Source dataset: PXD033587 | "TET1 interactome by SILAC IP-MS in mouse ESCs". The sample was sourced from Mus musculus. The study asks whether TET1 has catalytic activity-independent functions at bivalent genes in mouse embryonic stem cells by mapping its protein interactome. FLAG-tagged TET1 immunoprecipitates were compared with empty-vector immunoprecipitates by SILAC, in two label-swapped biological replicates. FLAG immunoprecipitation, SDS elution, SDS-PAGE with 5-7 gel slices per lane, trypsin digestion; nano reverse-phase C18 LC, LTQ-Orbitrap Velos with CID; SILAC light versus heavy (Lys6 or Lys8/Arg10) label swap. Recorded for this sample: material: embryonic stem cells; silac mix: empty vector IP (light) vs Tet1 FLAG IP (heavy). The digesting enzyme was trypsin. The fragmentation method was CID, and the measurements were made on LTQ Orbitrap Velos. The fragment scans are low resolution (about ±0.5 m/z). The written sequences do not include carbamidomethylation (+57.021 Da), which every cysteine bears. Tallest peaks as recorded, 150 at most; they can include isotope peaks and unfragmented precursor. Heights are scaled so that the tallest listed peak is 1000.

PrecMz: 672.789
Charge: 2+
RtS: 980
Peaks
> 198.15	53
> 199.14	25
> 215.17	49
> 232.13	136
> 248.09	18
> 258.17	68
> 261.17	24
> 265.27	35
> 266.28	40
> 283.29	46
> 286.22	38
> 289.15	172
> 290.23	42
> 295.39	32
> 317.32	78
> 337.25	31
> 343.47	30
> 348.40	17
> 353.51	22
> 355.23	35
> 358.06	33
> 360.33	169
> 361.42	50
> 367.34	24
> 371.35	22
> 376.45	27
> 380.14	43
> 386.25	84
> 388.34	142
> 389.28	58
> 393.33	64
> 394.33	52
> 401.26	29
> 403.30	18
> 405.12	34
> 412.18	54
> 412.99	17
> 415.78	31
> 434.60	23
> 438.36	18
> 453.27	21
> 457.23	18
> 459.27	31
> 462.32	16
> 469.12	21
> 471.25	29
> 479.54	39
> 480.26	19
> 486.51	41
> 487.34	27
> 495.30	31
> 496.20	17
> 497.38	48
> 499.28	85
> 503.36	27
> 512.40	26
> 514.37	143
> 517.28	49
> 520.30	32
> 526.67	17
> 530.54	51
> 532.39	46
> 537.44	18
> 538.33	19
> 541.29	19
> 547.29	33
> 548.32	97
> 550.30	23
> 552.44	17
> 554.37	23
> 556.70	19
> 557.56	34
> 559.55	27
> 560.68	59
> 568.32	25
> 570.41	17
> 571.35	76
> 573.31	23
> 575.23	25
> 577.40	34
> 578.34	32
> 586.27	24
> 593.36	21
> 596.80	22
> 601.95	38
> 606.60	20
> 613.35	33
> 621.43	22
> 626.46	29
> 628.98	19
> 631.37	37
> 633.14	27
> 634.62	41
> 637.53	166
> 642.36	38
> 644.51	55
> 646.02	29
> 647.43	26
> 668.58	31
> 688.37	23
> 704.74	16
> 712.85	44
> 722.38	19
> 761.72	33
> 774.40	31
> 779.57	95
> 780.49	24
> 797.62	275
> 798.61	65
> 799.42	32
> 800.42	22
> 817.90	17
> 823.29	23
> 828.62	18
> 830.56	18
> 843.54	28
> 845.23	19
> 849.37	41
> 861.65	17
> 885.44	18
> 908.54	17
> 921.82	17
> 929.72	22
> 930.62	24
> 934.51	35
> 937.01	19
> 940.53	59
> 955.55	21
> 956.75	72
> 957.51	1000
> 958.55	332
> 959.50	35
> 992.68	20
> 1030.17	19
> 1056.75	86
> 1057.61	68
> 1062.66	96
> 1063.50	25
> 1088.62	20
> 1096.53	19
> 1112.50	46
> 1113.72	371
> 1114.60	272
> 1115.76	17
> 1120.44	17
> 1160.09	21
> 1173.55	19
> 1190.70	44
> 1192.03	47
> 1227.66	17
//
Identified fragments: y7 (957.51), y9 (1113.72), y7 iso1 (958.55), y6 (797.62), y9 iso1 (1114.60), b3 (289.15), a4 (360.33), y10++ (637.53), b4 (388.34), b2 (232.13), b5 (548.32), b9 (1062.66), y6-H2O (779.57), y8 (1056.75), y4 (571.35), y8 iso1 (1057.61), y6 iso1 (798.61), y2 (283.29), b10 (1190.70), b8 (934.51), b7 (774.40), b9 iso1 (1063.50), a3 (261.17)
Likeliest peptide: ACGVCEPCQQK(+8.01)
How sure: 0.99
Alternative assignments: n/a
Modified residues: a heavy SILAC label on K11
Molecular formula: C45[13C]6H85N15[15N]2O19S3
Calculated monoisotopic mass: 1343.5512 Da
Explained intensity: 49%
Source protein: Methylcytosine dioxygenase TET1 (Tet1, Q3URK3)
Measured neutral mass: 1343.563 Da
Order not shown by the fragments: E6-P7